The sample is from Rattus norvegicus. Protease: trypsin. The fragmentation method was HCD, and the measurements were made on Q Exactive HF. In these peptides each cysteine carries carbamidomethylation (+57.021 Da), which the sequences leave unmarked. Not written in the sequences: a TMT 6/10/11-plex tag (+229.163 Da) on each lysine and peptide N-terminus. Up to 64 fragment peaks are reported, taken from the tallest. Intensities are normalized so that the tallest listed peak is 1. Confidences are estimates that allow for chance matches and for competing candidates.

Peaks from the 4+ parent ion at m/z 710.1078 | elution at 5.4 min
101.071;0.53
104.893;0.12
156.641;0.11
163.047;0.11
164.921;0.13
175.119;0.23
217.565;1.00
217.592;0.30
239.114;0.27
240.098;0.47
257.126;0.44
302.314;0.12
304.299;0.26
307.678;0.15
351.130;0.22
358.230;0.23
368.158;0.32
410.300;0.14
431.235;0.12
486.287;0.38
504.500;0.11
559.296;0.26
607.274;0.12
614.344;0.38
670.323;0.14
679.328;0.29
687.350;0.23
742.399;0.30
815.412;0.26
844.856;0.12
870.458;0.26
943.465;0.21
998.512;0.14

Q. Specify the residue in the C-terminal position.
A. Arginine, symbol R.

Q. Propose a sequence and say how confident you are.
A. QQQQQQQQQQQQQQQQQQQR
Chance of being right: 99%
Other contenders: -

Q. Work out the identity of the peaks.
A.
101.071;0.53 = Q immonium
104.893;0.12 = unassigned
156.641;0.11 = unassigned
163.047;0.11 = unassigned
164.921;0.13 = unassigned
175.119;0.23 = y1
217.565;1.00 = unassigned
217.592;0.30 = unassigned
239.114;0.27 = unassigned
240.098;0.47 = unassigned
257.126;0.44 = unassigned
302.314;0.12 = unassigned
304.299;0.26 = unassigned
307.678;0.15 = unassigned
351.130;0.22 = unassigned
358.230;0.23 = b1
368.158;0.32 = unassigned
410.300;0.14 = unassigned
431.235;0.12 = y3
486.287;0.38 = b2
504.500;0.11 = unassigned
559.296;0.26 = y4
607.274;0.12 = unassigned
614.344;0.38 = b3
670.323;0.14 = y5-NH3
679.328;0.29 = unassigned
687.350;0.23 = y5
742.399;0.30 = b4
815.412;0.26 = y6
844.856;0.12 = unassigned
870.458;0.26 = b5
943.465;0.21 = y7
998.512;0.14 = b6

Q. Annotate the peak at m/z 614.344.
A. Ion b3 is the peak at m/z 614.344: the first 3 residues (QQQ), charge 1+.

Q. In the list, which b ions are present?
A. b1, b2, b3, b4, b5 and b6.

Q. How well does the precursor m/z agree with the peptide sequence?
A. The error is +5.1 ppm, given a calculated m/z of 710.1042.

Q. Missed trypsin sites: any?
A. No missed cleavages.